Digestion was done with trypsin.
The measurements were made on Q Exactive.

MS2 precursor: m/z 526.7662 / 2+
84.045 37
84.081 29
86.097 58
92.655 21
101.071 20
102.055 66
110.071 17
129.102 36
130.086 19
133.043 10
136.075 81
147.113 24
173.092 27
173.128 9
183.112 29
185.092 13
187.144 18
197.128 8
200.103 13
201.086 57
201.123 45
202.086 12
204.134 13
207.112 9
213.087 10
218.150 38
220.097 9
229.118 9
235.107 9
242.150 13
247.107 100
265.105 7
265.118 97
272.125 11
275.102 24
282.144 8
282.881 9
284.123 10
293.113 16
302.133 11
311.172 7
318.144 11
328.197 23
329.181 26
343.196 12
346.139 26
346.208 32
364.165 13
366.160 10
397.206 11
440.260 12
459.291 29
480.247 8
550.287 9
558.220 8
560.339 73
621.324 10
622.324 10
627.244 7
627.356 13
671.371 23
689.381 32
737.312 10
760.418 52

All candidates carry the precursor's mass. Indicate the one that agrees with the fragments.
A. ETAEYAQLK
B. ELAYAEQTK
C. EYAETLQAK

Pick C, EYAETLQAK.

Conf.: very strong
Peak assignments: 147.113 y1 | 218.150 y2 | 346.208 y3 | 459.291 y4 | 560.339 y5 | 689.381 y6 | 760.418 y7 | 293.113 b2 | 129.102 y1-H2O | 130.086 y1-NH3 | 201.123 y2-NH3 | 328.197 y3-H2O | 329.181 y3-NH3 | 671.371 y6-H2O | 275.102 b2-H2O | 346.139 b3-H2O | 102.055 a1 | 265.118 a2 | 173.092 int AE-CO | 200.103 int QA | 201.086 int AE | 207.112 int YA-CO | 235.107 int YA | 242.150 int LQ | 284.123 int AET-H2O | 302.133 int AET | 343.196 int TLQ | 84.045 immonium E-H2O | 84.081 immonium K-NH3 | 86.097 immonium L/I | 101.071 immonium Q | 136.075 immonium Y